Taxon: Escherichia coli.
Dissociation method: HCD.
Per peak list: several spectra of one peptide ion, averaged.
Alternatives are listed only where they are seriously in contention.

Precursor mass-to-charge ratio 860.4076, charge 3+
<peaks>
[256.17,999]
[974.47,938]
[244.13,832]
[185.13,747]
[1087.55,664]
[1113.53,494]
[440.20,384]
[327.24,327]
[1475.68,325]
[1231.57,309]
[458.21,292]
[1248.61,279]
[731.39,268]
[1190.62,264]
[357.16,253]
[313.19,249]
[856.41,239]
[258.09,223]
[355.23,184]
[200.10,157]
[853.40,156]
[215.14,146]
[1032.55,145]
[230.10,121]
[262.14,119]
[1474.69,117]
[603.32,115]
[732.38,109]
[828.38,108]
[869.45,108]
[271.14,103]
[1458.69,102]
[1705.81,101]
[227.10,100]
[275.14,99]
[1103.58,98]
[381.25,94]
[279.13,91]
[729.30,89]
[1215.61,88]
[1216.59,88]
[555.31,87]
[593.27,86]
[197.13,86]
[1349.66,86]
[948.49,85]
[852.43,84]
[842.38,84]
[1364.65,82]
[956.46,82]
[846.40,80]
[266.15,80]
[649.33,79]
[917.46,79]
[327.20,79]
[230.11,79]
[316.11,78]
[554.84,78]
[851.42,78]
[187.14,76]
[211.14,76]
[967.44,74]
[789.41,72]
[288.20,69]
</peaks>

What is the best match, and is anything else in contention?
IAAVAEDGEPC(cam)VTY(ox)IGADGAGHYVK
Certainty: 0.99

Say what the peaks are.
b2: 185.13
internal EP: 227.10
internal PC(cam)-CO: 230.10
b3: 256.17
internal PC(cam): 258.09
internal AAVA: 313.19
internal AED: 316.11
a4: 327.24
b4: 355.23
internal PC(cam)V: 357.16
internal PC(cam)VT: 458.21
b6: 555.31
y5: 603.32
y7: 731.39
y7 iso1: 732.38
y8: 846.40
y16-H2O++: 853.40
b9: 856.41
y9: 917.46
y10-H2O: 956.46
y10: 974.47
y11: 1087.55
y12-H2O: 1248.61
y13-H2O: 1349.66
y16-H2O: 1705.81

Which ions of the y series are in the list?
y5, y7, y8, y9, y10 and y11.